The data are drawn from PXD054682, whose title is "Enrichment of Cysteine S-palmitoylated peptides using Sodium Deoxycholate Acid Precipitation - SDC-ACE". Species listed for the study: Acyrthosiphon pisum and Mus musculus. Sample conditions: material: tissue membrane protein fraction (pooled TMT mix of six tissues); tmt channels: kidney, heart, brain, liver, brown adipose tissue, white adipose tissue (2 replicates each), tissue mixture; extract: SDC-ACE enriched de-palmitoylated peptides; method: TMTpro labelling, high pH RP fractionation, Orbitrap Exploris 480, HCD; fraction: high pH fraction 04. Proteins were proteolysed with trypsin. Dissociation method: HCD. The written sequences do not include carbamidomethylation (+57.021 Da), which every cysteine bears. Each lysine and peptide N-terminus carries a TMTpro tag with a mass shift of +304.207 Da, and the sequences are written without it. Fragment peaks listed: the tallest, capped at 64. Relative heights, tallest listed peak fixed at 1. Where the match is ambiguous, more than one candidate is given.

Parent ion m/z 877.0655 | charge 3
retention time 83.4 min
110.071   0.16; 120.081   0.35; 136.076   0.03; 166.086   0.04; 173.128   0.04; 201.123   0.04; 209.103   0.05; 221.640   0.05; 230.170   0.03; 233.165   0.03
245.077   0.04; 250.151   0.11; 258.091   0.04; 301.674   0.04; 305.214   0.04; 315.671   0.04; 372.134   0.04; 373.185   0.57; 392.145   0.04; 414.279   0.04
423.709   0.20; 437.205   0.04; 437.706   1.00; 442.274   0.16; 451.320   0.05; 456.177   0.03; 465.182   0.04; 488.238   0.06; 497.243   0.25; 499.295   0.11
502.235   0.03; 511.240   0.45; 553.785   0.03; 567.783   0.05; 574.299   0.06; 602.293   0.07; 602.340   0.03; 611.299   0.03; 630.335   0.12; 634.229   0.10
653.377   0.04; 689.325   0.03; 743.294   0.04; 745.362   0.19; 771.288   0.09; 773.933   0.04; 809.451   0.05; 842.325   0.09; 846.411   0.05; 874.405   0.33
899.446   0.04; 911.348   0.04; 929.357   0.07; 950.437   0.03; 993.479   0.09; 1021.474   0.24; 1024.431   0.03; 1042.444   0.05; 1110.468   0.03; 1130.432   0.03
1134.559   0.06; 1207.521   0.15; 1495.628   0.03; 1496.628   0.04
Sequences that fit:
1. HGMDEFISSNPCNFDHASLF, firm, 99%
Mods: only the fixed ones
Error: +1.9 ppm
Explained intensity: 79%
Cleavages seen: 14 of 19
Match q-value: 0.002
Source protein: Calcium-dependent secretion activator 1 (Cadps, Q80TJ1)
Labelled peaks:
110.071   0.16 = Imm-H; 120.081   0.35 = Imm-F; 136.076   0.03 = none; 166.086   0.04 = y1; 173.128   0.04 = int. IS-CO; 201.123   0.04 = int. IS; 209.103   0.05 = int. HA; 221.640   0.05 = b1²⁺; 230.170   0.03 = none; 233.165   0.03 = none
245.077   0.04 = int. DE; 250.151   0.11 = b2²⁺; 258.091   0.04 = int. PC; 301.674   0.04 = none; 305.214   0.04 = cleaved tag; 315.671   0.04 = b3²⁺; 372.134   0.04 = int. NPC; 373.185   0.57 = b4²⁺; 392.145   0.04 = int. DEF; 414.279   0.04 = a1
423.709   0.20 = none; 437.205   0.04 = none; 437.706   1.00 = b5²⁺; 442.274   0.16 = b1; 451.320   0.05 = none; 456.177   0.03 = none; 465.182   0.04 = none; 488.238   0.06 = none; 497.243   0.25 = none; 499.295   0.11 = b2
502.235   0.03 = b6-H2O²⁺; 511.240   0.45 = b6²⁺; 553.785   0.03 = none; 567.783   0.05 = b7²⁺; 574.299   0.06 = y5; 602.293   0.07 = b8-H2O²⁺; 602.340   0.03 = a3; 611.299   0.03 = b8²⁺; 630.335   0.12 = b3; 634.229   0.10 = int. PCNFD
653.377   0.04 = none; 689.325   0.03 = y6; 743.294   0.04 = none; 745.362   0.19 = b4; 771.288   0.09 = int. PCNFDH; 773.933   0.04 = none; 809.451   0.05 = none; 842.325   0.09 = none; 846.411   0.05 = a5; 874.405   0.33 = b5
899.446   0.04 = none; 911.348   0.04 = none; 929.357   0.07 = none; 950.437   0.03 = y8; 993.479   0.09 = a6; 1021.474   0.24 = b6; 1024.431   0.03 = none; 1042.444   0.05 = none; 1110.468   0.03 = y9; 1130.432   0.03 = none
1134.559   0.06 = b7; 1207.521   0.15 = y10; 1495.628   0.03 = y13; 1496.628   0.04 = y13 iso1